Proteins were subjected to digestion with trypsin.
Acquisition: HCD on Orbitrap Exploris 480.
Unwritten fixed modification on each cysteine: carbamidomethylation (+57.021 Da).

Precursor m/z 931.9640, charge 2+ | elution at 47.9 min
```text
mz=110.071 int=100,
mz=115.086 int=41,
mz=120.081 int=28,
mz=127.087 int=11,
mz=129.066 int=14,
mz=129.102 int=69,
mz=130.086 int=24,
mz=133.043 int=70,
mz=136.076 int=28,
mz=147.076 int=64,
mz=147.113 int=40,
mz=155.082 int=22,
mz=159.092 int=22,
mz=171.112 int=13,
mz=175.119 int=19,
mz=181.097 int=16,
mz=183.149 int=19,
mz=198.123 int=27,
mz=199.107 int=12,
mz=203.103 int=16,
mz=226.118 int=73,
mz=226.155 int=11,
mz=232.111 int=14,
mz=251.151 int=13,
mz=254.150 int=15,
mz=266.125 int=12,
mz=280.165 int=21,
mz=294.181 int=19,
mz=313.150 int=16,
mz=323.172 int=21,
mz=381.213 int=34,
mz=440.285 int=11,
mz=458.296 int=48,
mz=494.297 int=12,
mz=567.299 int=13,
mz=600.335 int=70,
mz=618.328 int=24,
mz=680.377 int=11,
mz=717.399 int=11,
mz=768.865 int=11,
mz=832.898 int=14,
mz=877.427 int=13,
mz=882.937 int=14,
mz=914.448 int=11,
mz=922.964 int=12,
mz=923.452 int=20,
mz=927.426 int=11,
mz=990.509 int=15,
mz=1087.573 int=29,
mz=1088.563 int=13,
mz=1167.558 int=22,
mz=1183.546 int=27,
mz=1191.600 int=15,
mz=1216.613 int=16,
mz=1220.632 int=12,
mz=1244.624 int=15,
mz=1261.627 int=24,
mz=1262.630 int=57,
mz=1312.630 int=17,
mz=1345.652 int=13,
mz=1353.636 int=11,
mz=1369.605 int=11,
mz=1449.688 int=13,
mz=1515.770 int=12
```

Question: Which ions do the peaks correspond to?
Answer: immonium H = 110.07; immonium F = 120.08; y1-H2O = 129.10; y1-NH3 = 130.09; y1 = 147.11; immonium W = 159.09; y2 = 294.18; y3 = 381.21; y4 = 494.30; y5 = 680.38; y12(2+) = 768.87; y13(2+) = 832.90; p-H2O(2+) = 922.96; p-NH3(2+) = 923.45; b10 = 1183.55; y10 = 1312.63; y11 = 1449.69

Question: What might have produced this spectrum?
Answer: {"VVQSHQNNFEWISFK": "99%"}

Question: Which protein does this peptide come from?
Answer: Cruciferin CRU1 (CRU1, P33525, Brassica napus), residues 430 to 444 (not unique: other genes encoding it, 6).

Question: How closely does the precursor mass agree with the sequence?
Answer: The mass error is +1.2 ppm, as the calculated m/z is 931.9628.